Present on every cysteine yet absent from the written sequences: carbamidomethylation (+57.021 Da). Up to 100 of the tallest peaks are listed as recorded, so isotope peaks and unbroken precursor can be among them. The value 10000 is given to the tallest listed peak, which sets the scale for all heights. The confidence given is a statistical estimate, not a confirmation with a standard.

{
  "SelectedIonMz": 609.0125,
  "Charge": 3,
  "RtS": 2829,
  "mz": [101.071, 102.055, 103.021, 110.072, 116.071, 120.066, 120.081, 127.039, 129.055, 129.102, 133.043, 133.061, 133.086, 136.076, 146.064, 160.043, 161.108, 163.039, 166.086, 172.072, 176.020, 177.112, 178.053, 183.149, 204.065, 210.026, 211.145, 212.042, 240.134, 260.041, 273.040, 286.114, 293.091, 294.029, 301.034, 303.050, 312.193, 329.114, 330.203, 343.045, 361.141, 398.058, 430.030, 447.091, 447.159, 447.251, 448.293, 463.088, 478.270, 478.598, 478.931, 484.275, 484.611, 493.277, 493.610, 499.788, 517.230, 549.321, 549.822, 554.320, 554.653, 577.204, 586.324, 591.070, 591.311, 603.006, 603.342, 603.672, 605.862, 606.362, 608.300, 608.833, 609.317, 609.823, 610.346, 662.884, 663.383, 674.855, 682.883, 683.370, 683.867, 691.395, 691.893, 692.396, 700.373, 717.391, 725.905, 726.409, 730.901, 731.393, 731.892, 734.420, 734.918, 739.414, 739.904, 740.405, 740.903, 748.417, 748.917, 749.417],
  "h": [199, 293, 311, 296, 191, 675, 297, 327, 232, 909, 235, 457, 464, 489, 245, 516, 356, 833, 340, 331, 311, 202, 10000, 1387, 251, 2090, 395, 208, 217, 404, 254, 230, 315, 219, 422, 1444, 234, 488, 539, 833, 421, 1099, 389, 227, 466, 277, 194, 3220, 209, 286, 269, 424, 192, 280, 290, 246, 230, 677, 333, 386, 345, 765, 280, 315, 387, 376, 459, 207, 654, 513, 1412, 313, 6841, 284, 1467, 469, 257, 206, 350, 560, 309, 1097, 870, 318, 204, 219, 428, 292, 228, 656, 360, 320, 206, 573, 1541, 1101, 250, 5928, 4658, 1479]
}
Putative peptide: GTVKAENGKLVINGNPIT
Match confidence: 0.99
Mods: none | Elemental formula: C79H137N23O26 | Monoisotopic mass: 1824.0105 Da | Error: +2.8 ppm | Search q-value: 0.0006 | Protein: Glyceraldehyde-3-phosphate dehydrogenase (GAPDH, P04406) | Species: Homo sapiens
Peaks accounted for:
  120.066 y1
  330.203 y3
  586.324 b6
  499.788 b10²⁺
  549.321 b11²⁺
  605.862 b12²⁺
  662.884 b13²⁺
  691.395 b14²⁺
  748.417 b15²⁺
  102.055 y1-H2O
  312.193 y3-H2O
  240.134 b3-H2O
  682.883 b14-NH3²⁺
  739.414 b15-H2O²⁺
  739.904 b15-NH3²⁺
  603.006 precursor-H2O³⁺
  603.342 precursor-NH3³⁺
  286.114 NGN internal
  549.822 b11²⁺ M+1
  603.672 precursor-NH3³⁺ M+1
  606.362 b12²⁺ M+1
  663.383 b13²⁺ M+1
  691.893 b14²⁺ M+1
  692.396 b14²⁺ M+2
  740.405 b15-NH3²⁺ M+1
  740.903 b15-NH3²⁺ M+2
  748.917 b15²⁺ M+1
  749.417 b15²⁺ M+2

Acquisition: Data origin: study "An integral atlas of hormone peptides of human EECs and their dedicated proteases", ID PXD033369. The sample was obtained from Homo sapiens. Recorded for this sample: genotype: CPE knockout. A protease was not used on the sample before the peptides were measured. Recorded on Orbitrap Exploris 480.